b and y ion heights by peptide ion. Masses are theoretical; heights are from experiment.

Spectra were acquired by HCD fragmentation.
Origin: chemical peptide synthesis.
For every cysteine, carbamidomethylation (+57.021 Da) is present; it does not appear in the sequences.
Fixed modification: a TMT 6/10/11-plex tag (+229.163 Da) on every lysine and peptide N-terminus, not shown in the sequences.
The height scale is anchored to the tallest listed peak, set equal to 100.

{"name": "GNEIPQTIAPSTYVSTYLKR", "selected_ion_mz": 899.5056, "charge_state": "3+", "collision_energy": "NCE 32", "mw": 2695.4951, "mz_values": [175.1190, 401.2346, 498.8056, 530.2772, 629.8715, 643.3613, 772.4377, 807.9563, 864.4983, 868.4726, 915.0222, 969.5203, 996.6039, 1027.5778, 1082.6044, 1095.6724, 1153.6415, 1258.7357, 1543.8682, 1614.9053], "intensity_values": [11, 4, 2, 39, 5, 100, 44, 18, 13, 15, 6, 14, 9, 34, 11, 4, 13, 4, 17, 4], "label": ["y1", "b2", "y6(2+)", "b3", "y8(2+)", "b4", "y11(2+)", "y12(2+)", "y13(2+)", "b6", "y14(2+)", "b7", "y6", "y16(2+)", "b8", "y7", "b9", "y8", "y11", "y12"]}

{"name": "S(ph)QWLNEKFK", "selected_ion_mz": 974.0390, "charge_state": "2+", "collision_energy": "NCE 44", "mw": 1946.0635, "mz_values": [376.2757, 397.1686, 523.3442, 880.6021, 1009.6447, 1123.6876, 1236.7716, 1422.8510], "intensity_values": [100, 18, 67, 32, 17, 20, 17, 8], "label": ["y1", "b1", "y2", "y3", "y4", "y5", "y6", "y7"]}

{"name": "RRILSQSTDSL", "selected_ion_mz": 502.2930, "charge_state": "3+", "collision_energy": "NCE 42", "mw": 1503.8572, "mz_values": [132.1019, 219.1339, 271.6898, 328.2319, 384.7739, 386.2713, 428.2899, 492.3192, 535.8352, 586.3591, 643.8726, 687.3885], "intensity_values": [56, 29, 5, 2, 3, 3, 14, 25, 13, 14, 100, 3], "label": ["y1", "y2", "b2(2+)", "b3(2+)", "b4(2+)", "b1", "b5(2+)", "b6(2+)", "b7(2+)", "b8(2+)", "b9(2+)", "b10(2+)"]}

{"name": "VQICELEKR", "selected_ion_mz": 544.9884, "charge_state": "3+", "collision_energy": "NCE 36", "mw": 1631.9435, "mz_values": [175.1190, 266.6920, 329.2386, 331.2133, 387.7554, 452.2767, 457.2972, 532.2920, 532.3768, 570.3813, 588.8340, 652.8633, 661.4194, 729.9232, 730.4119, 774.5035, 859.4545, 903.5461, 972.5386, 1063.5768, 1101.5812, 1176.6608, 1304.7194], "intensity_values": [47, 100, 30, 4, 68, 5, 51, 9, 8, 42, 12, 47, 3, 39, 46, 4, 47, 3, 12, 10, 24, 6, 5], "label": ["y1", "y2(2+)", "b1", "y3(2+)", "y4(2+)", "y5(2+)", "b2", "y6(2+)", "y2", "b3", "y7(2+)", "y8(2+)", "y3", "b8(2+)", "b4", "y4", "b5", "y5", "b6", "y6", "b7", "y7", "y8"]}

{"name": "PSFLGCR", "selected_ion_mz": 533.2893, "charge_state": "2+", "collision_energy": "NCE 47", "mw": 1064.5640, "mz_values": [175.1190, 335.1496, 392.1711, 414.2550, 505.2551, 561.3234, 652.3235, 674.4075, 731.4290, 739.3556], "intensity_values": [100, 5, 21, 71, 10, 93, 8, 27, 15, 20], "label": ["y1", "y2", "y3", "b2", "y4", "b3", "y5", "b4", "b5", "y6"]}

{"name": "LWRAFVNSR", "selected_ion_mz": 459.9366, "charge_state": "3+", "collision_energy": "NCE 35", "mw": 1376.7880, "mz_values": [159.0923, 175.1190, 238.1348, 262.1510, 311.6690, 343.2210, 343.2543, 376.1939, 378.7395, 425.2381, 452.2737, 475.2623, 501.8080, 518.2778, 529.3336, 558.8294, 602.3455, 622.3307, 693.3679, 849.4689, 903.5402, 1116.6516], "intensity_values": [42, 76, 2, 18, 4, 43, 62, 74, 12, 6, 43, 93, 31, 34, 43, 61, 56, 80, 100, 2, 4, 2], "label": ["Imm-W", "y1", "y4(2+)", "y2", "y5(2+)", "b3(2+)", "b1", "y3", "b4(2+)", "y7(2+)", "b5(2+)", "y4", "b6(2+)", "y8(2+)", "b2", "b7(2+)", "b8(2+)", "y5", "y6", "y7", "b5", "b7"]}